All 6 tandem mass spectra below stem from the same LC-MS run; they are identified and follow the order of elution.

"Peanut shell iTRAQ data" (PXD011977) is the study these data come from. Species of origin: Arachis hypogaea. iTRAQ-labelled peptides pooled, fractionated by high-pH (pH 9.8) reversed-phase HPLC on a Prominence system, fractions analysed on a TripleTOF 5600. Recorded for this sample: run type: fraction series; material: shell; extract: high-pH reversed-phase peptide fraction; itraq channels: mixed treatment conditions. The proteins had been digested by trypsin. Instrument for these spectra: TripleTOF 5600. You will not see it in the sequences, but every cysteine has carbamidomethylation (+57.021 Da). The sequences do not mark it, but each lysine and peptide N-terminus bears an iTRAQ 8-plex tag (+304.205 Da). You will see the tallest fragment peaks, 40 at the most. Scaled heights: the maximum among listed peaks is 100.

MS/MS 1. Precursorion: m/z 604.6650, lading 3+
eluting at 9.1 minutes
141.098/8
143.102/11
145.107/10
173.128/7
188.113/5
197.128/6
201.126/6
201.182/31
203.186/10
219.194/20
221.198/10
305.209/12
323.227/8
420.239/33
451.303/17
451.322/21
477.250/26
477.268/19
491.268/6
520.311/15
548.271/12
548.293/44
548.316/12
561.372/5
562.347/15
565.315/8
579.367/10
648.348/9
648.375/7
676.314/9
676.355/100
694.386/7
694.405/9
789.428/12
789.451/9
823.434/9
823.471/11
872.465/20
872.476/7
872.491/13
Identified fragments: 676.36 = b4; 548.29 = b3; 420.24 = b1; 451.32 = y1; 477.27 = b2; 520.31 = a3; 562.35 = y2-NH3; 579.37 = y2; 823.43 = y4; 789.45 = b5; 694.41 = y3; 872.48 = b6-H2O
Peptide call: DGAQLTVEDQK
Estimated probability: 0.99
Alternative assignments: none
Chemical formula: C63[13C]14H130N20[15N]2O27
Bond coverage: 9 of 10
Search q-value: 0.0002
Measured neutral mass: 1810.973 Da
Order taken from the database: T6-V7

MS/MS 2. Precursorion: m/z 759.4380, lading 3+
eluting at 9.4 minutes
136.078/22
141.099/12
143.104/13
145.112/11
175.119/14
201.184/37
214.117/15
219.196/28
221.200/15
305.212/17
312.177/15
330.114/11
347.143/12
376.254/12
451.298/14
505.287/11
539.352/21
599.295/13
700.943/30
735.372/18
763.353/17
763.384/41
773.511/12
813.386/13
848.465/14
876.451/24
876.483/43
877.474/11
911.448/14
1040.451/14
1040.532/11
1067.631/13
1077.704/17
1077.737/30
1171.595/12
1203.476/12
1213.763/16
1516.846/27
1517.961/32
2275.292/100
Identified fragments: 763.38 = b4; 700.94 = y7^2+; 1077.74 = y4; 876.45 = b5; 305.21 = tag ion; 376.25 = b1; 505.29 = b2
Peptide call: AEEELPPEPPKK
Estimated probability: 0.90
Alternative assignments: none
Chemical formula: C82[13C]21H170N23[15N]3O30
Bond coverage: 5 of 11
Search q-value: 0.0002
Measured neutral mass: 2275.292 Da
Order taken from the database: P6-E8, P9-K12

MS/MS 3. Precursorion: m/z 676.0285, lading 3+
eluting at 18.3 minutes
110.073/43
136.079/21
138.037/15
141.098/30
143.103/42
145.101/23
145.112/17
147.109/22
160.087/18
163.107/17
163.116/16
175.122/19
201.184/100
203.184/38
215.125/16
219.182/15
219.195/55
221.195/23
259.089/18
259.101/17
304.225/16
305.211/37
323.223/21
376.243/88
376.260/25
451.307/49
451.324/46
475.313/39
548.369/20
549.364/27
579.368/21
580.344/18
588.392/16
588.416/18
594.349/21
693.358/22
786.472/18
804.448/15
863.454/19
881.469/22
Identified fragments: 376.24 = b1; 451.32 = y1; 110.07 = imm. H; 305.21 = tag ion; 881.47 = b6; 594.35 = b3; 579.37 = y2; 863.45 = b6-H2O
Peptide call: AFAEASMNIAHQK
Estimated probability: 0.90
Alternative assignments: none
Chemical formula: C75[13C]14H144N24[15N]2O25S
Bond coverage: 5 of 12
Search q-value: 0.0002
Measured neutral mass: 2025.064 Da
Order taken from the database: F2-A3, E4-S6, M7-H11

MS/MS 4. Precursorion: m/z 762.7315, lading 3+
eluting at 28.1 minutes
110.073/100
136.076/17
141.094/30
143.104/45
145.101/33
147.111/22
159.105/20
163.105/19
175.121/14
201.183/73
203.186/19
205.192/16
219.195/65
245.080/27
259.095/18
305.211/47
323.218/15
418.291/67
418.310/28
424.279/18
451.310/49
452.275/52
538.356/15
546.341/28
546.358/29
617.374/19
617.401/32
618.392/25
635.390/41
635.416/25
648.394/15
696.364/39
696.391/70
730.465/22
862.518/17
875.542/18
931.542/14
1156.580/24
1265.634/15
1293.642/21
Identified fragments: 110.07 = imm. H; 696.39 = b3; 418.29 = b1; 451.31 = y1; 305.21 = tag ion; 617.40 = y3-H2O; 1156.58 = b7; 1293.64 = b8; 136.08 = imm. Y; 862.52 = y5; 538.36 = y2
Peptide call: LYDPSEFHMINPSK
Estimated probability: 0.99
Alternative assignments: none
Chemical formula: C90[13C]14H160N24[15N]2O29S
Bond coverage: 7 of 13
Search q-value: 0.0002
Measured neutral mass: 2285.173 Da
Order taken from the database: Y2-D3, P4-F7, I10-P12

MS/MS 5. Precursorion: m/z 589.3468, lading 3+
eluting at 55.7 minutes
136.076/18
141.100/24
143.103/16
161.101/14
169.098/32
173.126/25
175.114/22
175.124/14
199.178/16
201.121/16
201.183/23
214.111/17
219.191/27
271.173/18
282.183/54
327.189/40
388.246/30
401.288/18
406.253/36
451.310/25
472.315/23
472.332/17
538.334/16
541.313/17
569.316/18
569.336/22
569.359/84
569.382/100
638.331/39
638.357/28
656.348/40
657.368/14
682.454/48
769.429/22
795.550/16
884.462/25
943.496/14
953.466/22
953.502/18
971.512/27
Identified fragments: 569.38 = y5; 682.45 = y6; 656.35 = b3; 406.25 = b1; 169.10 = int(PA); 638.36 = b3-H2O; 971.51 = b6; 173.13 = int(SI-CO); 884.46 = b5; 141.10 = int(PA-CO); 769.43 = b4; 136.08 = imm. Y; 953.50 = b6-H2O; 569.32 = b2; 401.29 = y3; 271.17 = y2-NH3; 472.33 = y4; 201.12 = int(SI); 795.55 = y7; 943.50 = a6
Peptide call: TYSIDSLLPALLR
Estimated probability: 0.99
Alternative assignments: none
Chemical formula: C74[13C]7H136N19[15N]O23
Bond coverage: 10 of 12
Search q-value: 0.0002
Measured neutral mass: 1765.019 Da
Order taken from the database: L11-R13

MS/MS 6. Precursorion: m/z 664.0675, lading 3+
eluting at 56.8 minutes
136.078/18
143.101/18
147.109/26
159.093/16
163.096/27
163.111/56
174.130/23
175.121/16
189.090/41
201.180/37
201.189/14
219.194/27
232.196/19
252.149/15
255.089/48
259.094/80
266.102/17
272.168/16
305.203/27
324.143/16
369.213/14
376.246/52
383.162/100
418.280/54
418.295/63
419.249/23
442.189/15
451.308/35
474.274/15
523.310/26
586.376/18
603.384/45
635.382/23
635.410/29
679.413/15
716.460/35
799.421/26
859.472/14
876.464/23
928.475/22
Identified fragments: 376.25 = b1; 603.38 = b3; 716.46 = b4; 635.41 = y3
Peptide call: ALNIVAQILDPSK
Estimated probability: 0.90
Alternative assignments: none
Chemical formula: C76[13C]14H156N22[15N]2O25
Bond coverage: 4 of 12
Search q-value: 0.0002
Measured neutral mass: 1989.181 Da
Order taken from the database: L2-N3, V5-D10, P11-K13